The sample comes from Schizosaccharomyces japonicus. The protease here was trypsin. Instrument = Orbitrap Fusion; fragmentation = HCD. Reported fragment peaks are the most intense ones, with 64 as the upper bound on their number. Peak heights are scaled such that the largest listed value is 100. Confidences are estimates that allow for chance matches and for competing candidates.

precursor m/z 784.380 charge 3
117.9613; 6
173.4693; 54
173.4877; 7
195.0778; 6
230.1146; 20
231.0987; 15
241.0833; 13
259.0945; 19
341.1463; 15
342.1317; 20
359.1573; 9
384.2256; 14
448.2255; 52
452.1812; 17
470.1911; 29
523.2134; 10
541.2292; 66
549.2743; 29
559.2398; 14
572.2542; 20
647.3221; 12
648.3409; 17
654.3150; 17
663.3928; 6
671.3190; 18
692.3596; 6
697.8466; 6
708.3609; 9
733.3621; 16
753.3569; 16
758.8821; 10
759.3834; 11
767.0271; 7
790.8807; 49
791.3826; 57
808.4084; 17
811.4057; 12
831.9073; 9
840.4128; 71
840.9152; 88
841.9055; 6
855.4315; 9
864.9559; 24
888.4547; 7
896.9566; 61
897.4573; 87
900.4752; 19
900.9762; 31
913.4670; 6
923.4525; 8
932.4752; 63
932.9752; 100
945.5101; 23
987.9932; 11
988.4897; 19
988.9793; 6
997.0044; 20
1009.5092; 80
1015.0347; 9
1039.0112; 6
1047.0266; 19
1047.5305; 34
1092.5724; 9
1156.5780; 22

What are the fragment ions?
y4 (448.2255) | y5 (549.2743) | y6 (648.3409) | y7 (811.4057) | y9 (1009.5092) | y10 (1156.5780) | y11 2+ (647.3221) | y12 2+ (697.8466) | y13 2+ (733.3621) | y14 2+ (790.8807) | y15 2+ (840.4128) | y16 2+ (896.9566) | y17 2+ (932.4752) | y19 2+ (1047.0266) | b2 (259.0945) | b5 (559.2398) | y4-CH4SO (384.2256) | y9-CH4SO (945.5101) | y10-CH4SO (1092.5724) | y14-CH4SO 2+ (758.8821) | y15-NH3 2+ (831.9073) | y16-CH4SO 2+ (864.9559) | y17-CH4SO 2+ (900.4752) | y18-NH3 2+ (987.9932) | y19-CH4SO 2+ (1015.0347) | b2-H2O (241.0833) | b3-H2O (342.1317) | b4-H2O (470.1911) | b5-H2O (541.2292) | b6-H2O (654.3150) | a2 (231.0987) | internal TQ (230.1146) | internal ETQ-H2O (341.1463) | internal ETQ (359.1573) | y14-CH4SO 2+ isotope (759.3834) | y14 2+ isotope (791.3826) | y15 2+ isotope (840.9152) | y16 2+ isotope (897.4573) | y17-CH4SO 2+ isotope (900.9762) | y17 2+ isotope (932.9752) | y18-NH3 2+ isotope (988.4897) | y19 2+ isotope (1047.5305)

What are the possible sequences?
EETQALVDATHFPTYVTPM(ox)GK, probability 99%

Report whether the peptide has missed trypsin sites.
It has none.

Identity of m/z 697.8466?
What appears at m/z 697.8466 is y12 2+, namely the last 12 residues (THFPTYVTPMGK), charge 2+.

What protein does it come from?
Pyruvate decarboxylase (SJAG_04842, B6K7W8), residues 233 to 253.